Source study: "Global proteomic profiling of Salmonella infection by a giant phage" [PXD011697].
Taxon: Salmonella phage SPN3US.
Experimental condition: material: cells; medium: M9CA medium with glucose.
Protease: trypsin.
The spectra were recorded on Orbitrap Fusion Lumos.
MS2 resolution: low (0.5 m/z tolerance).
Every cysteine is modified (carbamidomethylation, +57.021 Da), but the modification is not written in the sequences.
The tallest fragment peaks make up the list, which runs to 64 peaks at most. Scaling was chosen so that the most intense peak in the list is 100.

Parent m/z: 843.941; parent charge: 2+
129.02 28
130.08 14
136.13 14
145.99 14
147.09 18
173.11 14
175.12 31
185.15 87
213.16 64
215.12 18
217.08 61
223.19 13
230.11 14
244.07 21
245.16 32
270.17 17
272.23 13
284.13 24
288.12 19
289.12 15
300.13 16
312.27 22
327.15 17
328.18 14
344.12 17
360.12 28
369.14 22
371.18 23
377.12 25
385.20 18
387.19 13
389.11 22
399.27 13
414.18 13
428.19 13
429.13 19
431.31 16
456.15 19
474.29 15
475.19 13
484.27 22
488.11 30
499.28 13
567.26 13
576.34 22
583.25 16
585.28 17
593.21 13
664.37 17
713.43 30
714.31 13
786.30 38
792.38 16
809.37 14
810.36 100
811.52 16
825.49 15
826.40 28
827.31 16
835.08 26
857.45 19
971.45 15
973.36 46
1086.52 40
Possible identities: {"LVATDTIYPHTGQ(+0.98)AAK": "good"}
Modified residues: deamidation on Q13 | Formula: C75H119N19O25 | Share of listed intensity explained: 40% | Bonds covered: 11 of 15 | Measured neutral mass: 1685.867 Da
Peak labels: 129.02 (y1-H2O) | 136.13 (immonium Y) | 147.09 (y1) | 185.15 (a2) | 213.16 (b2) | 284.13 (b3) | 289.12 (y3) | 385.20 (b4) | 475.19 (y5) | 576.34 (y6) | 583.25 (b6-H2O) | 713.43 (y7) | 792.38 (y8-H2O) | 810.36 (y8) | 811.52 (y8 M+1) | 835.08 (parent-H2O++) | 973.36 (y9) | 1086.52 (y10)